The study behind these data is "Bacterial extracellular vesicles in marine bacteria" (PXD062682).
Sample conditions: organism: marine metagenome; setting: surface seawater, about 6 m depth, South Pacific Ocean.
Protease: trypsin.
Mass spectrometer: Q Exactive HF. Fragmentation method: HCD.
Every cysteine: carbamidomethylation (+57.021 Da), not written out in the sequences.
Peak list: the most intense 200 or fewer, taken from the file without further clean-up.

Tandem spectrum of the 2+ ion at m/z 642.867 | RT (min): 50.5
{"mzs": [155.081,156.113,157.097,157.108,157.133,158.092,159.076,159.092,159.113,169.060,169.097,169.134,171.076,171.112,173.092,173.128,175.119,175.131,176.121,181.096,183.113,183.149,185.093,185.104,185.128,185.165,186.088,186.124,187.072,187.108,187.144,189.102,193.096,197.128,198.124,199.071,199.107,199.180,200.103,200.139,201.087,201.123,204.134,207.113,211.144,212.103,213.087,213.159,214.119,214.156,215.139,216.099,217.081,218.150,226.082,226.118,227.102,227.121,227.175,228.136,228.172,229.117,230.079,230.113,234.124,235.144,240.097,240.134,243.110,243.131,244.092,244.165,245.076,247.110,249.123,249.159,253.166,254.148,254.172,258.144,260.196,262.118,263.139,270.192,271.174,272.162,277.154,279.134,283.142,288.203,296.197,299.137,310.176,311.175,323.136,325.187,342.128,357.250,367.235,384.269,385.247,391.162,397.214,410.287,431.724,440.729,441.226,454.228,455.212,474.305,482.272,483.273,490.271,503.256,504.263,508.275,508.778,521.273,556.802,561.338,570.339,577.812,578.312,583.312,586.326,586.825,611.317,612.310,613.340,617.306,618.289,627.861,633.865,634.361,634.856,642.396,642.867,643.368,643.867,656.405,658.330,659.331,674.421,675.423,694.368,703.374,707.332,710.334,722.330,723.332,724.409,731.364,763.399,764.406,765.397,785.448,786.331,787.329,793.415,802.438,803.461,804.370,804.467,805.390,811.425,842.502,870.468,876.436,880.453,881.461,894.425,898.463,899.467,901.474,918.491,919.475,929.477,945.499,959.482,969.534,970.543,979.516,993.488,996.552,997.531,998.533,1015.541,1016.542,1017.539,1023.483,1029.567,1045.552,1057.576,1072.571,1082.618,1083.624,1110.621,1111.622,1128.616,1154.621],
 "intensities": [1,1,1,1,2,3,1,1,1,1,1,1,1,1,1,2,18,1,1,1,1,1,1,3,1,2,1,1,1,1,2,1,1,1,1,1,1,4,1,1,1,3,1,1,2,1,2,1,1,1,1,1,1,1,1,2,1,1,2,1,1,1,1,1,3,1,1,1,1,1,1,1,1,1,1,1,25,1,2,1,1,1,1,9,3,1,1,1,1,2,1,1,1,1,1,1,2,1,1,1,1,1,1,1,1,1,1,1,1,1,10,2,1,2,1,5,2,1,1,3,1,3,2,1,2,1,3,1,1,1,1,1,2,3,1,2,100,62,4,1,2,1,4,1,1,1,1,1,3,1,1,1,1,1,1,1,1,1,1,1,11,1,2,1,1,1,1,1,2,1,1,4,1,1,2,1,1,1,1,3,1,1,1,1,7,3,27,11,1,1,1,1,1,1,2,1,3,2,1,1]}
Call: IRPDEISSVIR (confident, 99%)
Modifications: none; Elemental formula: C55H97N17O18; Monoisotopic mass: 1283.7197 Da; Neutral mass: 1283.719 Da
Ion assignments:
175.12  y1
288.20  y2
474.31  y4
561.34  y5
674.42  y6
803.46  y7
918.49  y8
1015.54  y9
508.28  y9²⁺
586.33  y10²⁺
270.19  b2
482.27  b4
611.32  b5
811.43  b7
898.46  b8
997.53  b9
1110.62  b10
157.11  y1-H2O
158.09  y1-NH3
271.17  y2-NH3
656.41  y6-H2O
785.45  y7-H2O
1154.62  y10-NH3
577.81  y10-NH3²⁺
253.17  b2-NH3
793.42  b7-H2O
397.21  b7-H2O²⁺
880.45  b8-H2O
440.73  b8-H2O²⁺
979.52  b9-H2O
870.47  a8
969.53  a9
1082.62  a10
633.87  precursor-H2O²⁺
642.87  precursor²⁺
159.11  int(SV-CO)
169.10  int(SV-H2O)
173.13  int(IS-CO)
183.11  int(IS-H2O)
185.09  int(PD-CO)
185.17  int(VI-CO)
187.11  int(SV)
201.12  int(IS)
213.09  int(PD)
213.16  int(VI)
217.08  int(DE-CO)
245.08  int(DE)
342.13  int(PDE)
455.21  int(PDEI)
176.12  y1 13C
483.27  b4 13C
508.78  y9²⁺ 13C
578.31  y10-NH3²⁺ 13C
586.83  y10²⁺ 13C
634.36  precursor-H2O²⁺ 13C
643.37  precursor²⁺ 13C
643.87  precursor²⁺ 13C2
675.42  y6 13C
804.47  y7 13C
881.46  b8-H2O 13C
899.47  b8 13C
970.54  a9 13C
998.53  b9 13C
1016.54  y9 13C
1017.54  y9 13C2
1083.62  a10 13C
1111.62  b10 13C